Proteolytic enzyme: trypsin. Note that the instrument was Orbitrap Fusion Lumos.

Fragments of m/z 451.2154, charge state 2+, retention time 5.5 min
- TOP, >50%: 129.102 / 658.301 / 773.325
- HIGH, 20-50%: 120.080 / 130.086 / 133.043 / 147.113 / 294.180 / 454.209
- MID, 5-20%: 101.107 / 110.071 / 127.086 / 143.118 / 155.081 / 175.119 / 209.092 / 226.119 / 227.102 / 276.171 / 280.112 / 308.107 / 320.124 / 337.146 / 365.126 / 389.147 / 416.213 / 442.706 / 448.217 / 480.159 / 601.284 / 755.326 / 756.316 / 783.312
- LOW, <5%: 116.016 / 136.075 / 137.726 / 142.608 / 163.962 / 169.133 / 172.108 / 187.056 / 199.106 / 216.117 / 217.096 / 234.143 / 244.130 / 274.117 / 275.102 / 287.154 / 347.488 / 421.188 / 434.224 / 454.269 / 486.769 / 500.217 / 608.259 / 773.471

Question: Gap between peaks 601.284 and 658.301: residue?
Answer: The separation is 57.017, consistent with glycine (G) at residue mass 57.021.

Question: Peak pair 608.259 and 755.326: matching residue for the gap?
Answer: It works out to 147.067, which fits phenylalanine (F) (residue mass 147.068).

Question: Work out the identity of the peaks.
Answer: 147.113 y1 +K; 294.180 y2 +F; 454.209 y3 +C[Carbamidomethyl]; 601.284 y4 +F; 658.301 y5 +G; 773.325 y6 +D; 244.130 b2 +KD; 448.217 b4 +GF; 608.259 b5 +C[Carbamidomethyl]; 755.326 b6 +F; 129.102 y1-H2O; 130.086 y1-NH3; 276.171 y2-H2O; 756.316 y6-NH3; 226.119 b2-H2O; 227.102 b2-NH3; 101.107 a1; 442.706 prec-NH3++; 280.112 FC[Carbamidomethyl]-CO internal; 308.107 FC[Carbamidomethyl] internal; 320.124 DGF internal; 365.126 GFC[Carbamidomethyl] internal; 120.080 Imm-F; 133.043 Imm-C(cam)

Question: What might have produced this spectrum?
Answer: KDGFC[Carbamidomethyl]FK (0.99)

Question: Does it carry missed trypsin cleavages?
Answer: The peptide has 1, after K1.

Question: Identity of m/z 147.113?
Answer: The peak at m/z 147.113 belongs to y1, i.e. the last residue (K), charge 1+.

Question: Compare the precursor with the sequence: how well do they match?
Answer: Referenced to the computed m/z of 451.2155, the error is -0.1 ppm.

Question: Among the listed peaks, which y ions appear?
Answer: y1, y2, y3, y4, y5 and y6.